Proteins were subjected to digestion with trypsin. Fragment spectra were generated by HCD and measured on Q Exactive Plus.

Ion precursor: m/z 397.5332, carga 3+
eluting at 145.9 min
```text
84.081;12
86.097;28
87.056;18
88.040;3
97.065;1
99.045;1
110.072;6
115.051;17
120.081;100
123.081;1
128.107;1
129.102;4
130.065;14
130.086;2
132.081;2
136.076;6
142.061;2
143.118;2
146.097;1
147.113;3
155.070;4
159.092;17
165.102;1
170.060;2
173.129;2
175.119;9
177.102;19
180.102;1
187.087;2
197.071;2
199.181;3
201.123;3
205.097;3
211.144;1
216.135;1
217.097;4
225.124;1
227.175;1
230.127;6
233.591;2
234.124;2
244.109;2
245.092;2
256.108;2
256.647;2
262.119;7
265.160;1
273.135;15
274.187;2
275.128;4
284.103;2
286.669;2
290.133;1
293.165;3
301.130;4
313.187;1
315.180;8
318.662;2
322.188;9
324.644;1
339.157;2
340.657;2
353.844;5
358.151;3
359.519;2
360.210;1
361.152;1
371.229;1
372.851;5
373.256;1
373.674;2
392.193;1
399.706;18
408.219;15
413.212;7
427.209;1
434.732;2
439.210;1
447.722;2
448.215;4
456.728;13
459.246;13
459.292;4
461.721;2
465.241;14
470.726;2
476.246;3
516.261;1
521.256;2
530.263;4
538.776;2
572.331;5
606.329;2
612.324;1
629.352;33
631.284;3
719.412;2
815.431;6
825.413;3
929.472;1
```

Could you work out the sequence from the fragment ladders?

Precursor: m/z 397.5332; charge: 3+; neutral mass: 1189.578 Da.

Beginning at water plus a proton (19.018), read the y ions from the C-terminus:
y1 175.119: +156.101 = R
y2 322.188: +147.069 = F
y3 459.246: +137.058 = H
y4 572.331: +113.085 = L/I
y5 629.352: +57.021 = G
y6 815.431: +186.079 = W
y7 929.472: +114.041 = N
How far from the last y ion to MH+? 261.11 = tentatively F + N, order unknown

b-ion series, N-terminus onward, starting at 1.007 (a proton):
b? 115.051: +114.044 = a gap consistent with N, or G + G
b? 262.119: +147.068 = F

Putting the steps together: {114.044}FNWGLHFR. This is not a full sequence. Read L as L or I.

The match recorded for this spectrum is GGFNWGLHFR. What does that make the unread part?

The gap of 114.044 is GG, calculated 114.043.
The whole peptide comes to 1189.578 Da, against 1189.578 measured.

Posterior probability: 0.99
Peak labels:
86.097: L/I immonium
87.056: a2
110.072: H immonium
115.051: b2
120.081: F immonium
159.092: W immonium
175.119: y1
177.102: internal GF-CO
205.097: internal GF
230.127: y3(2+)
234.124: a3
244.109: b3-H2O
262.119: b3
273.135: internal NW-CO
286.669: y4(2+)
301.130: internal NW
315.180: y5(2+)
322.188: y2
358.151: b4-H2O
359.519: y8(3+)
399.706: y6-NH3(2+)
408.219: y6(2+)
456.728: y7-NH3(2+)
459.246: y3
465.241: y7(2+)
530.263: y8-NH3(2+)
538.776: y8(2+)
572.331: y4
612.324: y5-NH3
629.352: y5
815.431: y6
929.472: y7